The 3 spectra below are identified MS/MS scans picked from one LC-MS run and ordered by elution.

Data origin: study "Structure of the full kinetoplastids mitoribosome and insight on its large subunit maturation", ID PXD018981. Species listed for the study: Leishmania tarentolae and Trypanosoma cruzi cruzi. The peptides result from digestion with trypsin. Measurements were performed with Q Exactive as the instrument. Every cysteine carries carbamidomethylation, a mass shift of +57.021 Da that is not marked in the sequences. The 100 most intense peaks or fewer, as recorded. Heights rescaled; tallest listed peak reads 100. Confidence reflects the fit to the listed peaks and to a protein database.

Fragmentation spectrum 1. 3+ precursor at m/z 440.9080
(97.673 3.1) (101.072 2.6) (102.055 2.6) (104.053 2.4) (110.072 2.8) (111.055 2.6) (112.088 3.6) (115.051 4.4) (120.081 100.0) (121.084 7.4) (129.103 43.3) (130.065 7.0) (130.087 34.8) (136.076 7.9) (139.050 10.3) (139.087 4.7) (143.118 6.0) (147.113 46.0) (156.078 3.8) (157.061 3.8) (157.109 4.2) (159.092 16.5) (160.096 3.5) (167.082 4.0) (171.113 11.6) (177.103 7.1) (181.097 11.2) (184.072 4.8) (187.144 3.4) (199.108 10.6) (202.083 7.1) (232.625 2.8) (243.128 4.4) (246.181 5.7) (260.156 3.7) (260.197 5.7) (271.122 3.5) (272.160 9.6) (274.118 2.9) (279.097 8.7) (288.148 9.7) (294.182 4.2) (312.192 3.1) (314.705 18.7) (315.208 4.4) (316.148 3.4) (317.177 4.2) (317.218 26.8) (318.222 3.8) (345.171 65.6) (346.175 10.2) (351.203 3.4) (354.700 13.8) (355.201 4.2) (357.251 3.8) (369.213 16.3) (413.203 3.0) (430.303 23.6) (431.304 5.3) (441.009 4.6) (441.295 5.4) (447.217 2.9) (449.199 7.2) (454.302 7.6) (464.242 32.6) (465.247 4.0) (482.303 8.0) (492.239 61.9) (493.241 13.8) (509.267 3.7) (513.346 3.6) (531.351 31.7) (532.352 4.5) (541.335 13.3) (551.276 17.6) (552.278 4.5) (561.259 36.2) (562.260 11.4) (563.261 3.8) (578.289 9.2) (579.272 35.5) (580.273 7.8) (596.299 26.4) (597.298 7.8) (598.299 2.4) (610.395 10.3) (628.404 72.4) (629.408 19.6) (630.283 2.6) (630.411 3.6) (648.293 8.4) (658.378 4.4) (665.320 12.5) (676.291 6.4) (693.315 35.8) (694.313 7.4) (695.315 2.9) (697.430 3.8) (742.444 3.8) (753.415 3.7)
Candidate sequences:
#1 RMGFSNPTLGIK (confidence 99%)
Matched intensity: 77% | Stretches of unproven order: R1-M2
Marked peaks:
104.053,immonium M
112.088,immonium R-17
120.081,immonium F
121.084,immonium F isotope
129.103,y1-18
130.087,y1-17
143.118,LG-28 internal
147.113,y1
171.113,LG internal
181.097,PT-18 internal
184.072,SN-18 internal
199.108,PT internal
202.083,SN internal
260.156,a2
260.197,y2
271.122,b2-17
272.160,TLG internal
288.148,b2
294.182,PTL-18 internal
312.192,PTL internal
314.705,y6^2
315.208,y6^2 isotope
317.177,a3
317.218,y3
318.222,y3 isotope
345.171,b3
346.175,b3 isotope
369.213,PTLG internal
430.303,y4
431.304,y4 isotope
464.242,a4
465.247,a4 isotope
492.239,b4
493.241,b4 isotope
531.351,y5
532.352,y5 isotope
551.276,a5
552.278,a5 isotope
561.259,b5-18
562.260,b5-18 isotope
563.261,b5-18 2nd isotope
579.272,b5
580.273,b5 isotope
610.395,y6-18
628.404,y6
629.408,y6 isotope
630.411,y6 2nd isotope
665.320,a6
676.291,b6-17
693.315,b6
694.313,b6 isotope
695.315,b6 2nd isotope
742.444,y7

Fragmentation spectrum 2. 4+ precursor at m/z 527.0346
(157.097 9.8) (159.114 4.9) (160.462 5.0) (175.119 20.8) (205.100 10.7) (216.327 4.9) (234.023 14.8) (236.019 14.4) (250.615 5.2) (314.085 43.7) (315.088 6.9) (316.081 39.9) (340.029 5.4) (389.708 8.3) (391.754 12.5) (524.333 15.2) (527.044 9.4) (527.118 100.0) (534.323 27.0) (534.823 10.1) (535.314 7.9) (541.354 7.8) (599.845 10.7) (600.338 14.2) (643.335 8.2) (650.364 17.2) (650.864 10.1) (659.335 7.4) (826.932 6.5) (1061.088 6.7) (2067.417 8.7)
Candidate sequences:
#1 HKVMYFTMGIDQLPLRR (confidence 90%)
Matched intensity: 29% | Stretches of unproven order: H1-Y5, G9-D11, Q12-L13, P14-R16
Marked peaks:
175.119,y1
391.754,y6^2
524.333,y4-17
534.323,y9^2
534.823,y9^2 isotope
541.354,y4
599.845,y10^2
650.364,y11^2
650.864,y11^2 isotope
659.335,b5

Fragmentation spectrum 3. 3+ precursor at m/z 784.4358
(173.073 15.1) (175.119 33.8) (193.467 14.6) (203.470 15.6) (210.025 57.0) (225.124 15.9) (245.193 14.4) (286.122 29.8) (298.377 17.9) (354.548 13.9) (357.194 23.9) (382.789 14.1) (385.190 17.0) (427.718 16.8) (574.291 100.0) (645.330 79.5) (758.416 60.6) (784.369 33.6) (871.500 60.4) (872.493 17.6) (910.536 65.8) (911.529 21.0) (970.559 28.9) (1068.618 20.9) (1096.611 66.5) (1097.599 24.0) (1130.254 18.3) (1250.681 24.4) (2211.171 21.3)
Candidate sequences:
#1 VIADREILWPGMVLLAGNVER (confidence 90%)
Matched intensity: 62% | Stretches of unproven order: V1-L8, P10-G11, G17-E20
Marked peaks:
175.119,y1
286.122,PGM internal
385.190,PGMV internal
574.291,y5
645.330,y6
758.416,y7
871.500,y8
910.536,b8
970.559,y9
1068.618,a9
1096.611,b9
1250.681,b11